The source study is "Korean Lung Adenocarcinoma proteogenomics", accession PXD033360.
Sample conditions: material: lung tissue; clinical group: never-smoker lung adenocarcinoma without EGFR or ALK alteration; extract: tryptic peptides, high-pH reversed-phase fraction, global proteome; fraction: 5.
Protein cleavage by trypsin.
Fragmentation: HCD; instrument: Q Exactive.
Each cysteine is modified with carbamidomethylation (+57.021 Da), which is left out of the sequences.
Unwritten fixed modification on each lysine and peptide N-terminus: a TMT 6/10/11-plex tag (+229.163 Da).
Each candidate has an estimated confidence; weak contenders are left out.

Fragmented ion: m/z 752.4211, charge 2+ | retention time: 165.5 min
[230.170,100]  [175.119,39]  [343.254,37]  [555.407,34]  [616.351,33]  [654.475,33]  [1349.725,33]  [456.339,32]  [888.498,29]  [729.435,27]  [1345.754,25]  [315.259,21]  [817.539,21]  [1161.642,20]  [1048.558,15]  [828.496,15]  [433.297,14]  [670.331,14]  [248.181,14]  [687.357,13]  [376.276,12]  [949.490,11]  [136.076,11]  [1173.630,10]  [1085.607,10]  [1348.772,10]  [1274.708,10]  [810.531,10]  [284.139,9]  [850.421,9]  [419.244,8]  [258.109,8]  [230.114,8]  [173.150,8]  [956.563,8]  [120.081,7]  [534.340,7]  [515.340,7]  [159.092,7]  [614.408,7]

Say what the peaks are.
| m/z | ion |
|---|---|
| 175.119 | y1 |
| 419.244 | y3 |
| 888.498 | y7 |
| 1173.630 | y10 |
| 616.351 | b4 |
| 729.435 | b5 |
| 828.496 | b6 |
| 956.563 | b7 |
| 1085.607 | b8 |
| 230.170 | whole tag |

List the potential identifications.
TGLDLVQEMIR [99%]

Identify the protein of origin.
Propionyl-CoA carboxylase alpha chain, mitochondrial (PCCA, P05165), residues 365 to 375.

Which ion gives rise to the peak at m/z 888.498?
The ion at m/z 888.498 is y7, corresponding to the last 7 residues (LVQEMIR), charge 1+.

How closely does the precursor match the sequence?
Taking 752.4238 as the calculated m/z, the error equals -3.5 ppm.